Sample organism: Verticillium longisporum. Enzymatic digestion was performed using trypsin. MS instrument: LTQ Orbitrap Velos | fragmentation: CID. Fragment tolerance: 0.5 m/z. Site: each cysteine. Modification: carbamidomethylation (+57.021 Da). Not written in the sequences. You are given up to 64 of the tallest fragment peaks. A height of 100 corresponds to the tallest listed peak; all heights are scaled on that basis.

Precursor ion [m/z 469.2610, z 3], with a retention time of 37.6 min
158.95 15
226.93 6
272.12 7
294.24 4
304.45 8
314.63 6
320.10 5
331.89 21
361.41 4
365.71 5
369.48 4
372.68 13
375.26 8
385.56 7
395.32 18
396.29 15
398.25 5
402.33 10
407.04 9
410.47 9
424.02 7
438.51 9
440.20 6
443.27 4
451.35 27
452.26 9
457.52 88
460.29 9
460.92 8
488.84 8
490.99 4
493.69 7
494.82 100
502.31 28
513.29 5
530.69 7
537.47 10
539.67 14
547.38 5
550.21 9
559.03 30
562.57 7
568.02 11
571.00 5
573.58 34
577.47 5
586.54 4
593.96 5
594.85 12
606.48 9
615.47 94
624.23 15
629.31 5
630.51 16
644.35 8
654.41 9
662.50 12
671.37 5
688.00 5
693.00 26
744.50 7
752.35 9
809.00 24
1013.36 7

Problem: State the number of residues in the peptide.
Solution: Residue count: 14.

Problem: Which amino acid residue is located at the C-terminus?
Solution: K = lysine.

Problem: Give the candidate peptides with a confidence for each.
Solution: SAILQSGSPTAVFK
Est. probability: 99%

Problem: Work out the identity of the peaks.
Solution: 158.95 -> b(2), 272.12 -> b(3), 294.24 -> y(2), 331.89 -> y(6)^2, 372.68 -> b(8)^2, 502.31 -> y(10)-H2O^2, 513.29 -> b(5), 547.38 -> y(5)-H2O, 559.03 -> y(11)-H2O^2, 568.02 -> y(11)^2, 615.47 -> y(12)-H2O^2, 624.23 -> y(12)^2, 630.51 -> b(13)^2, 644.35 -> y(6)-H2O, 662.50 -> y(6), 744.50 -> b(8), 1013.36 -> b(11)

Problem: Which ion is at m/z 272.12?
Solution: The peak at m/z 272.12 belongs to b(3), i.e. the first 3 residues (SAI), charge 1+.

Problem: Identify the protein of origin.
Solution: Zn(2)-C6 fungal-type domain-containing protein (BN1708_007746, A0A0G4MVX3), residues 292 to 305; it is shared, with other genes numbering 4.